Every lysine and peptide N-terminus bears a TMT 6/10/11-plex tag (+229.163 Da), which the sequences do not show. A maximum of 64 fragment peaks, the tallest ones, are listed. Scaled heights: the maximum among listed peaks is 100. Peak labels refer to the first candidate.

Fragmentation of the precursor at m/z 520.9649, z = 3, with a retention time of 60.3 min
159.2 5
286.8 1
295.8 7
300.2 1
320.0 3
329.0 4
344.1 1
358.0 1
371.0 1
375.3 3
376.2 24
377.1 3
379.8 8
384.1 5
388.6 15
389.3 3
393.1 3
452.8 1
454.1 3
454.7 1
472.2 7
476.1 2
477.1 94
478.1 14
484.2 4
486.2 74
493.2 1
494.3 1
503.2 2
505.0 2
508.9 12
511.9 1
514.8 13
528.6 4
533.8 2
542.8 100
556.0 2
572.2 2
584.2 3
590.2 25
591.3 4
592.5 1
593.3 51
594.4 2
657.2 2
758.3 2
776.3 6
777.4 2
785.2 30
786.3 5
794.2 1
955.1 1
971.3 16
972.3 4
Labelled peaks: 376.2 y_1 | 477.1 y_2 | 590.2 y_3 | 295.8 y_3++ | 776.3 y_4 | 388.6 y_4++ | 344.1 b_1 | 556.0 b_3 | 657.2 b_4 | 329.0 b_4++ | 785.2 b_5 | 393.1 b_5++ | 971.3 b_6 | 486.2 b_6++ | 542.8 b_7++ | 593.3 b_8++ | 572.2 y_3-H2O | 379.8 y_4-H2O++ | 320.0 b_4-H2O++ | 384.1 b_5-H2O++ | 533.8 b_7-H2O++ | 584.2 b_8-H2O++ | 514.8 precursor-H2O+++ | 377.1 y_1 iso1 | 478.1 y_2 iso1 | 591.3 y_3 iso1 | 777.4 y_4 iso1 | 786.3 b_5 iso1 | 972.3 b_6 iso1
Sequences that fit:
- NPDTQWITK (firm, 99%)
Chemical formula: C65[13C]8H115N15[15N]2O20 | Calculated mass: 1559.8713 Da | Precursor mass error: +1.0 ppm | Cleavages seen: 7 of 8 | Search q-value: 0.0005 | Taxon: Homo sapiens | Order not shown by the fragments: P2-D3

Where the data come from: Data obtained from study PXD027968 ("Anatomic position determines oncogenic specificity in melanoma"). Sample origin: Homo sapiens. Sample details: strain: WM3918; material: melanoma cells; genotype: CRKL overexpression; extract: anti-V5 immunoprecipitation; multiplexed groups: V5-tagged CRKL bait (6 replicates) and untagged CRKL control (5 replicates). Digested with trypsin. MS instrument: Orbitrap Fusion Lumos | fragmentation: CID. Expect fragment mass errors of up to 0.5 m/z.